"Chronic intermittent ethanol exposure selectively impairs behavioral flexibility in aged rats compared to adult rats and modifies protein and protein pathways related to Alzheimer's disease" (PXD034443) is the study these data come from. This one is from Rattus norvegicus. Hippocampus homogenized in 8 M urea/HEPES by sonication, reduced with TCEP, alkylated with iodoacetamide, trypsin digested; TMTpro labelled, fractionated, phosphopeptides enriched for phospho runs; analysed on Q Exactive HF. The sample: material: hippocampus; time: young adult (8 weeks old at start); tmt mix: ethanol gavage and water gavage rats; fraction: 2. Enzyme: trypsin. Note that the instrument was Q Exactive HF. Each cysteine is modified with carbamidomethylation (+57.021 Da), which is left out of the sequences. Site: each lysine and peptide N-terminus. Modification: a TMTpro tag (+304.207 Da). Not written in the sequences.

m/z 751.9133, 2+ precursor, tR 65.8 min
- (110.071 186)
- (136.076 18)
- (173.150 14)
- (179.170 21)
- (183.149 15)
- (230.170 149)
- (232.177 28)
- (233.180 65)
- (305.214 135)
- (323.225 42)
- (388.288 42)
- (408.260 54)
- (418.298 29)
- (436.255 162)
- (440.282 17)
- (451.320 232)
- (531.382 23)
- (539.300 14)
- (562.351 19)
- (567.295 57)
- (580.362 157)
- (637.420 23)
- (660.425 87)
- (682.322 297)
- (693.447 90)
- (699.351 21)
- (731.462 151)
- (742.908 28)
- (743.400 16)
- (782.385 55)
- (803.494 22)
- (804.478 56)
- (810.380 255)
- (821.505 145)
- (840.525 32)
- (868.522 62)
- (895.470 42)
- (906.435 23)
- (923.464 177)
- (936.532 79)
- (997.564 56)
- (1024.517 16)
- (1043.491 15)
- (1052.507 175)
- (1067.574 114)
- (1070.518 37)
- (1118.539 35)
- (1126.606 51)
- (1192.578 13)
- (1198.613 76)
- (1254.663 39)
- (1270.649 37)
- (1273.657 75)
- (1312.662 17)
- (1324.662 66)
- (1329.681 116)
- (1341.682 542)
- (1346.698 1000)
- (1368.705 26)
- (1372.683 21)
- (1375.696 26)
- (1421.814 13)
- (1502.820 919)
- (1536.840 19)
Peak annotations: 451.32 = y1 | 580.36 = y2 | 693.45 = y3 | 821.51 = y4 | 936.53 = y5 | 1067.57 = y6 | 436.26 = b1 | 567.30 = b2 | 682.32 = b3 | 810.38 = b4 | 923.46 = b5 | 1052.51 = b6 | 562.35 = y2-H2O | 803.49 = y4-H2O | 804.48 = y4-NH3 | 906.44 = b5-NH3 | 408.26 = a1 | 539.30 = a2 | 782.39 = a4 | 895.47 = a5 | 1024.52 = a6 | 742.91 = parent-H2O^2 | 743.40 = parent-NH3^2 | 1502.82 = parent | 305.21 = cleaved tag
Top candidate: MMDQIEK
Estimated confidence: 99%
Elemental formula: C52[13C]14H113N11[15N]4O19S2 | Theoretical neutral mass: 1501.8130 Da | Error: -0.6 ppm | Share of listed intensity explained: 50% | Bonds covered: 6 of 6 | Protein match: RAB guanine nucleotide exchange factor 1 (Rabgef1, A0A8I6ABA8) | Position in protein: 231-237 | Measured neutral mass: 1501.812 Da | Residues the ladder does not order: none